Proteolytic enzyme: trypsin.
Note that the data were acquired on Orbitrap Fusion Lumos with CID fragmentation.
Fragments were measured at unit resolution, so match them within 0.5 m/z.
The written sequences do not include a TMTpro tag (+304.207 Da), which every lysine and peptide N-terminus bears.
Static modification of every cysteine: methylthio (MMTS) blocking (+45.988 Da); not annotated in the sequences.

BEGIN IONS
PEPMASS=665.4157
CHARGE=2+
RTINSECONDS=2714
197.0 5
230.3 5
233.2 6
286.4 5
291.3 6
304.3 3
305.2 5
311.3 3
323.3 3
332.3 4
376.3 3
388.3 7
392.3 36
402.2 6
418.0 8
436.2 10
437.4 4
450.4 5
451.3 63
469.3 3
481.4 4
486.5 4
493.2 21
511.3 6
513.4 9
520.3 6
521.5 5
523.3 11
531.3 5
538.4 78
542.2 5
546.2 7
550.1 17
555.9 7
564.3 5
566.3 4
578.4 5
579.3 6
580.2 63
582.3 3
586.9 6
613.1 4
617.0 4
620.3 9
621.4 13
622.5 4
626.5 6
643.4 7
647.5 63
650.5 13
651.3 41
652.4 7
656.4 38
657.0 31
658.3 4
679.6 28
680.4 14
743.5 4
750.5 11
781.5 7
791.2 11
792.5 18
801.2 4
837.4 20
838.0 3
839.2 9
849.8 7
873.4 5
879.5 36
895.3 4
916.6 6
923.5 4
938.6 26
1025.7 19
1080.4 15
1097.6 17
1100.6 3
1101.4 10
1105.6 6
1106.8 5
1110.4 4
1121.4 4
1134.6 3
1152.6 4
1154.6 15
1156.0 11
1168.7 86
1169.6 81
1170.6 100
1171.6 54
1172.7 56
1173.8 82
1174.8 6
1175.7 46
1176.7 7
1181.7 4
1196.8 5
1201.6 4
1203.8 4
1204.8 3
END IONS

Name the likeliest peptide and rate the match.
STSVLSK, almost certain, 99%

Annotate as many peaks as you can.
392.3 -> b1 | 451.3 -> y1 | 493.2 -> b2 | 520.3 -> y2-H2O | 538.4 -> y2 | 580.2 -> b3 | 651.3 -> y3 | 652.4 -> y3 isotope | 656.4 -> precursor-H2O++ | 750.5 -> y4 | 792.5 -> b5 | 837.4 -> y5 | 879.5 -> b6 | 938.6 -> y6